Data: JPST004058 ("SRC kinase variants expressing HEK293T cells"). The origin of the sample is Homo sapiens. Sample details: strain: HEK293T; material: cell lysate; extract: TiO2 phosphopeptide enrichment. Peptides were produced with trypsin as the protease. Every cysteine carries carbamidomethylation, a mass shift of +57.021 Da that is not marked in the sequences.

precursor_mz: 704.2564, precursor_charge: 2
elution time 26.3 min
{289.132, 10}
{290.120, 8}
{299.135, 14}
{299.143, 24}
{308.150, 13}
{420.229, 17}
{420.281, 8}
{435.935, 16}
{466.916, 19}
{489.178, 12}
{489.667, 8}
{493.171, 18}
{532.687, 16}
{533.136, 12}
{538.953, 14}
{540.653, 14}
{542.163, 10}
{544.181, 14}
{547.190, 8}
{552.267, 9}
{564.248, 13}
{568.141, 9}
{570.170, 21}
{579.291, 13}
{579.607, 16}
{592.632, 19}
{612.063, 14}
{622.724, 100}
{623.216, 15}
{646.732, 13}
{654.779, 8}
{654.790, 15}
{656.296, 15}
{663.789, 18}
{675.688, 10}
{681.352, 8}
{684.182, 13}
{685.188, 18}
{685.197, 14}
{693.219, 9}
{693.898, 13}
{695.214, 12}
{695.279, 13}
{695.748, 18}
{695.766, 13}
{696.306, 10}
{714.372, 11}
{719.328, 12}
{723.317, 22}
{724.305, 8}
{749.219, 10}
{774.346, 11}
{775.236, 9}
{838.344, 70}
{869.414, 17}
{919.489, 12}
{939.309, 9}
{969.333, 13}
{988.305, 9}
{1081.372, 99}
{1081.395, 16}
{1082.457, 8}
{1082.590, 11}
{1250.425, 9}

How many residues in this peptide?
Its length is 10 residues.

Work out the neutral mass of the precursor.
First m/z − 1.00728, then × 2: 1406.498 Da.

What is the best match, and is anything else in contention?
YYY(ph)DGDMICK
Confidence: 99%

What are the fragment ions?
y2-H2O+	289.132
y2-NH3+	290.120
a2+	299.135
y3+	420.229
a3+	542.163
b3+	570.170
y9++	622.724
b4+	685.188
prec-NH3++	695.748
y6+	723.317
y7+	838.344
y8+	1081.372

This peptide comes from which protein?
GA-binding protein alpha chain (GABPA, Q06546), residues 380 to 389.